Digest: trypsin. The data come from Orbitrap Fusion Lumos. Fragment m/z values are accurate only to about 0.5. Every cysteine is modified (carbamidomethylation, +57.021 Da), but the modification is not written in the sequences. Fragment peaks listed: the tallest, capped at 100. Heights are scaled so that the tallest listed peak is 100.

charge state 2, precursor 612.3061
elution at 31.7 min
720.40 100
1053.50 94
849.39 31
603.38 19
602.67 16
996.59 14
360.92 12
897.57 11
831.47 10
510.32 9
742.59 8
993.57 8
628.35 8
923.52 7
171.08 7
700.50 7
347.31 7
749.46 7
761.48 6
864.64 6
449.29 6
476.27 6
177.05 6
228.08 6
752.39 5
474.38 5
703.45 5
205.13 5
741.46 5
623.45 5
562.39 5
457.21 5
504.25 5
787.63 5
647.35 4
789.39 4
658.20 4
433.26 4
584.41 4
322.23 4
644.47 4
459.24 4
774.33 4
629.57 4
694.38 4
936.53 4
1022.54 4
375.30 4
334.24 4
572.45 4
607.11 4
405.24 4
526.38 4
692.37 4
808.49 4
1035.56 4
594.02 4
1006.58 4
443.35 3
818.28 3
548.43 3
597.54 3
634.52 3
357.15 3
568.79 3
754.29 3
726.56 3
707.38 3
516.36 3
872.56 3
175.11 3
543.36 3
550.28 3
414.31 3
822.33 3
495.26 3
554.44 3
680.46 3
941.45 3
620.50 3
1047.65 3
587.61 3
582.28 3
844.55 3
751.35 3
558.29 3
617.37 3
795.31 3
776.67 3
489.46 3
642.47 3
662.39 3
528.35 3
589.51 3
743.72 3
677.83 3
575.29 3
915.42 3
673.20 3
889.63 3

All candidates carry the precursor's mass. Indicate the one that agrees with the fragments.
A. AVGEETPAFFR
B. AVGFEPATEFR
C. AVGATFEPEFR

It's B: AVGFEPATEFR. Matching b and y ions: 8 for A, 12 for B and 7 for C.

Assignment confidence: firm
Peak assignments: 171.08: b2; 175.11: y1; 228.08: b3; 322.23: y2; 357.15: b4-H2O; 360.92: y6^2; 504.25: b5; 603.38: precursor-H2O^2; 720.40: y6; 831.47: y7-H2O; 849.39: y7; 996.59: y8; 1053.50: y9